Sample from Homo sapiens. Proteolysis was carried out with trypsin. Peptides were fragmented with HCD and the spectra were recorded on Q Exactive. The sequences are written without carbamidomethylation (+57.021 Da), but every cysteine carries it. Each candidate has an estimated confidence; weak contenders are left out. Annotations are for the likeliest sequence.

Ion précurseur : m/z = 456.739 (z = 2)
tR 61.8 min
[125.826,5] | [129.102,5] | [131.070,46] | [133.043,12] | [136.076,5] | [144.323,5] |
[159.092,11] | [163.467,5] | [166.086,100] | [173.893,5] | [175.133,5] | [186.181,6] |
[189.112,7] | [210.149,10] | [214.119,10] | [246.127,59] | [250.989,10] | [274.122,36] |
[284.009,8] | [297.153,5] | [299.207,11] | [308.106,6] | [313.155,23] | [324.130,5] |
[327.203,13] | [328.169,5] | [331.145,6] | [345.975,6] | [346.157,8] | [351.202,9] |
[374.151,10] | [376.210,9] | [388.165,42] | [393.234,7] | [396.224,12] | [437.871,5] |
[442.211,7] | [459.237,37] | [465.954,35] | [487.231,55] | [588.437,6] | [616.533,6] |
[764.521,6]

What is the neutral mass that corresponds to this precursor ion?
Using (m/z − 1.00728) × 2, the mass is 911.463 Da.

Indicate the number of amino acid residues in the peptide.
Peptide length = 8 residues.

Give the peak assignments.
* 166.09 = y1
* 313.16 = y2
* 274.12 = b2
* 331.15 = b3
* 388.17 = b4
* 487.23 = b5
* 133.04 = a1
* 246.13 = a2
* 459.24 = a5
* 214.12 = internal-GGV
* 327.20 = internal-IGGV

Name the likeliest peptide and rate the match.
CIGGVIFF (confident)

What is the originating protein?
Fructose-bisphosphate aldolase C (ALDOC, P09972), residues 73 to 80.

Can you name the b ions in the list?
b2, b3, b4 and b5.

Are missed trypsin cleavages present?
Zero missed sites.

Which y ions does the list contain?
y1 and y2.